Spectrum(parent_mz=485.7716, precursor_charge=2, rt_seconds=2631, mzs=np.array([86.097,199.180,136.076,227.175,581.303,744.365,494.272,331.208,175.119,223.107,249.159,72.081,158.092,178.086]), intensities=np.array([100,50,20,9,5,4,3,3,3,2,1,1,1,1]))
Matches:
#1 LLYSYGVR (99%)
Modified residues: none
Chemical formula: C46H71N11O12
Precursor error: +0.3 ppm
Observed mass: 969.529 Da
Order taken from the database: G6-V7
Peaks accounted for:
mz,ion
72.081,immonium V
86.097,immonium L/I
136.076,immonium Y
158.092,y1-NH3
175.119,y1
199.180,a2
227.175,b2
331.208,y3
494.272,y4
581.303,y5
744.365,y6

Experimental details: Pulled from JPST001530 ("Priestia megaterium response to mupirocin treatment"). In terms of species, the sample is from Priestia megaterium NBRC 15308 = ATCC 14581. Sample details: strain: NBRC 15308 (ATCC 14581). The digesting enzyme was trypsin. Source instrument: Q Exactive.